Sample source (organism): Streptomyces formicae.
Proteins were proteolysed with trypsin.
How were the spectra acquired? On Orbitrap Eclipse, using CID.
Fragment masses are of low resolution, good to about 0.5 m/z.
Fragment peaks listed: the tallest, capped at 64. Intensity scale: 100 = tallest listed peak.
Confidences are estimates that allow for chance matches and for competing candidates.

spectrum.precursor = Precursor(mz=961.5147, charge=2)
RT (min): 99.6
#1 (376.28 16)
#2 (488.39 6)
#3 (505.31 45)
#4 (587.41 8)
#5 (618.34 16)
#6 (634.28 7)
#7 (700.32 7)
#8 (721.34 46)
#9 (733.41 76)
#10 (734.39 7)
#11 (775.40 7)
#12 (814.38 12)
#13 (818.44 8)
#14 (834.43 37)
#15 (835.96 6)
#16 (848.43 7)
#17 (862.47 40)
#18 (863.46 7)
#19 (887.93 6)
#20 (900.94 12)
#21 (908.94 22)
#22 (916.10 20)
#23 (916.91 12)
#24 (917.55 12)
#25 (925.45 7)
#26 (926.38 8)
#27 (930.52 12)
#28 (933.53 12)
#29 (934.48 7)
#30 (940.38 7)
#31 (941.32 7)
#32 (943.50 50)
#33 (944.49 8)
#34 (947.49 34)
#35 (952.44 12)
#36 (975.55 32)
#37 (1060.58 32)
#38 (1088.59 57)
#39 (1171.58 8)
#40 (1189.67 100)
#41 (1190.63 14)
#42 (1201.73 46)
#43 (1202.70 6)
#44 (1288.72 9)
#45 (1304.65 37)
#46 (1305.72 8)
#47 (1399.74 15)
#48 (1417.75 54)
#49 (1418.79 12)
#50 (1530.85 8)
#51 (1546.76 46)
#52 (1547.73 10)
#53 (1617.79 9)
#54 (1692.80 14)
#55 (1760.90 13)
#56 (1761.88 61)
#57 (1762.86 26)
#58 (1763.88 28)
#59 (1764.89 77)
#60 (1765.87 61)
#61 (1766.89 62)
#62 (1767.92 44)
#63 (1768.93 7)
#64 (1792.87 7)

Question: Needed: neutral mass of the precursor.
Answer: 1921.015 Da, found by subtracting 1.00728 from the m/z and multiplying the difference by 2.

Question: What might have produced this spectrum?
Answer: (tmtpro)-AELDELLISELC(cam)GR
Conf.: secure
Also possible: none

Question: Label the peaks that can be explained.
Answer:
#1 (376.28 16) b1
#2 (488.39 6) unassigned
#3 (505.31 45) y4 or b2
#4 (587.41 8) unassigned
#5 (618.34 16) b3
#6 (634.28 7) y5
#7 (700.32 7) unassigned
#8 (721.34 46) y6
#9 (733.41 76) b4
#10 (734.39 7) b4 iso1
#11 (775.40 7) unassigned
#12 (814.38 12) unassigned
#13 (818.44 8) unassigned
#14 (834.43 37) y7
#15 (835.96 6) unassigned
#16 (848.43 7) unassigned
#17 (862.47 40) b5
#18 (863.46 7) b5 iso1
#19 (887.93 6) unassigned
#20 (900.94 12) unassigned
#21 (908.94 22) unassigned
#22 (916.10 20) unassigned
#23 (916.91 12) unassigned
#24 (917.55 12) unassigned
#25 (925.45 7) unassigned
#26 (926.38 8) unassigned
#27 (930.52 12) y8-NH3
#28 (933.53 12) unassigned
#29 (934.48 7) unassigned
#30 (940.38 7) unassigned
#31 (941.32 7) unassigned
#32 (943.50 50) unassigned
#33 (944.49 8) unassigned
#34 (947.49 34) y8
#35 (952.44 12) p-H2O 2+
#36 (975.55 32) b6
#37 (1060.58 32) y9
#38 (1088.59 57) b7
#39 (1171.58 8) y10-H2O
#40 (1189.67 100) y10
#41 (1190.63 14) y10 iso1
#42 (1201.73 46) b8
#43 (1202.70 6) b8 iso1
#44 (1288.72 9) b9
#45 (1304.65 37) y11
#46 (1305.72 8) y11 iso1
#47 (1399.74 15) b10-H2O or y12-H2O
#48 (1417.75 54) y12
#49 (1418.79 12) y12 iso1
#50 (1530.85 8) b11
#51 (1546.76 46) y13
#52 (1547.73 10) y13 iso1
#53 (1617.79 9) unassigned
#54 (1692.80 14) unassigned
#55 (1760.90 13) unassigned
#56 (1761.88 61) unassigned
#57 (1762.86 26) unassigned
#58 (1763.88 28) unassigned
#59 (1764.89 77) unassigned
#60 (1765.87 61) unassigned
#61 (1766.89 62) unassigned
#62 (1767.92 44) unassigned
#63 (1768.93 7) unassigned
#64 (1792.87 7) unassigned

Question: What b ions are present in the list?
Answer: b1, b3, b4, b5, b6, b7, b8, b9 and b11.

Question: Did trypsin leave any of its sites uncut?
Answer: None present.

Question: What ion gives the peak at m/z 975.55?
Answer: The ion observed at m/z 975.55 is b6. It represents the first 6 residues (AELDEL), charge 1+.

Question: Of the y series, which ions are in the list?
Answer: y5, y6, y7, y8, y9, y10, y11, y12 and y13.